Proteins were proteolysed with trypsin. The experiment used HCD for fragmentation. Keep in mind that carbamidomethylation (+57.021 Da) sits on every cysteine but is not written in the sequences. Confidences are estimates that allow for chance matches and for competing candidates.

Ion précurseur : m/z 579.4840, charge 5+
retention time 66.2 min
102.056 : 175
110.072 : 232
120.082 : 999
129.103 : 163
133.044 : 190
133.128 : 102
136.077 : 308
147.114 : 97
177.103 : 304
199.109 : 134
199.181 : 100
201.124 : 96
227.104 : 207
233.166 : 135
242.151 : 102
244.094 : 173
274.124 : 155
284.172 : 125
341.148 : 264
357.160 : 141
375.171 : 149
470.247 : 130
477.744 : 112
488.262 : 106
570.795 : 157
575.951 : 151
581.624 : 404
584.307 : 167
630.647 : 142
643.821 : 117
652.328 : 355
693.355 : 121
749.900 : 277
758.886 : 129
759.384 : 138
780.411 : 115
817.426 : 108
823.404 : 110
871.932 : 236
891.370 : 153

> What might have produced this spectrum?
ICTICNELFPENVYSVHFEKEHK [high, 99%]

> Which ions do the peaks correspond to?
ion	m/z
immonium E	102.056
immonium H	110.072
immonium F	120.082
y1-H2O	129.103
immonium C(cam)	133.044
immonium Y	136.077
y1	147.114
internal PE-CO	199.109
internal PE	227.104
internal NE	244.094
b2	274.124
y2	284.172
internal PEN	341.148
b3-H2O	357.160
b3	375.171
b4-H2O	470.247
y7^2	477.744
b4	488.262
y9^2	570.795
y14^3	581.624
y15^3	630.647
y10-NH3^2	643.821
y10^2	652.328
y11-NH3^2	693.355
y12^2	758.886
y12^2 M+1	759.384
y6	817.426
y13^2	823.404
y14^2	871.932
b7	891.370

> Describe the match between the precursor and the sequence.
theoretical_mz=579.4788; error=+9.0 ppm.